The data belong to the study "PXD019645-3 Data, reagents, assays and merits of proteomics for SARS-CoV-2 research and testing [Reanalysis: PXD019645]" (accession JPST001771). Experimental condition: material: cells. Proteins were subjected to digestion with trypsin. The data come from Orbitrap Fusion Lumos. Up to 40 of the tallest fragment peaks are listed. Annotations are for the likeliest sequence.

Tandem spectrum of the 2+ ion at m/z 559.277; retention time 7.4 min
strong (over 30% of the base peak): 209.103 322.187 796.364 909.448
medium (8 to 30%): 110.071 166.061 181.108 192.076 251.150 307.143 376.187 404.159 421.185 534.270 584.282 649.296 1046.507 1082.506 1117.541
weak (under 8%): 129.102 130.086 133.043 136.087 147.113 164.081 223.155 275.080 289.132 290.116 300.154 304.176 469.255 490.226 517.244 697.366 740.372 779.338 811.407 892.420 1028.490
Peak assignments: imm(H) (110.071), y_1-H2O (129.102), y_1-NH3 (130.086), imm(C(cam)) (133.043), y_1 (147.113), a_2 (181.108), b_2 (209.103), internal-HL-CO (223.155), internal-HL (251.150), internal-NC(cam) (275.080), y_2-H2O (289.132), y_2-NH3 (290.116), b_3-H2O (304.176), y_2 (307.143), b_3 (322.187), internal-LFD (376.187), y_3-NH3 (404.159), y_3 (421.185), b_4 (469.255), internal-FDLN (490.226), y_4-NH3 (517.244), y_4 (534.270), b_5 (584.282), y_5 (649.296), b_6 (697.366), y_6-NH3 (779.338), y_6 (796.364), b_7 (811.407), y_7-NH3 (892.420), y_7 (909.448), y_8-H2O (1028.490), y_8 (1046.507), prec (1117.541)
Best hit: AHLFDLNC(cam)K
Probability: 99%
Modifications: carbamidomethylation on C8 | Chemical formula: C49H76N14O14S | Theoretical neutral mass: 1116.5386 Da | Share of listed intensity explained: 89% | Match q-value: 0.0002 | Residues whose order the peaks leave open: none